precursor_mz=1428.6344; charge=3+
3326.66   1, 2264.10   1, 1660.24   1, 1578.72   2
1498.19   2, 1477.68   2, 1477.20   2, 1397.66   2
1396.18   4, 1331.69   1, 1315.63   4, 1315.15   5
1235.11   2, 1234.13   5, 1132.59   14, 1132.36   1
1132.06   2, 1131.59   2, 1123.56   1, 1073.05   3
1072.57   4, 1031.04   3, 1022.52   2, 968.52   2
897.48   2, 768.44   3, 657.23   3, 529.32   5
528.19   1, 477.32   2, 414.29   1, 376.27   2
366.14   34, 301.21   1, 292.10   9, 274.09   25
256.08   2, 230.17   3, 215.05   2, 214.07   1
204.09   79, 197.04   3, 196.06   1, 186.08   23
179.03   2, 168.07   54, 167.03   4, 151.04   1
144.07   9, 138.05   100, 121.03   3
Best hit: (tmt)-ALDNSSLYAEYQTK(tmt), glycosylated (about 2223 Da of glycan, composition uncertain) (confidence 0.90)
Observed mass: 4282.881 Da
Peak labels: HexNAc fragment at 138.05, HexNAc at 204.09, HexNAc-2H2O at 168.07, HexHexNAc at 366.14, HexNAc-H2O at 186.08, Y1++ at 1132.59, HexNAc fragment at 144.07, b3 at 529.32, Y2++ at 1234.13, Y3++ at 1315.15, Y4++ at 1396.18, whole tag at 230.17, y4 at 768.44, Y0++ at 1031.04, y1 at 376.27, y5 at 897.48, y6 at 968.52, y2 at 477.32, y7 at 1131.59, Y5++ at 1477.20, y9 at 1331.69, b2 at 414.29, Hex2HexNAc at 528.19, b1 at 301.21

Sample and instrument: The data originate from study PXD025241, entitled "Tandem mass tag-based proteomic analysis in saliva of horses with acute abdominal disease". Source organism: Equus caballus. Recorded for this sample: material: saliva; mixed conditions: acute abdominal disease and healthy horses with pooled internal standard. Enzyme used for proteolysis: trypsin. Which instrument? Q Exactive Plus.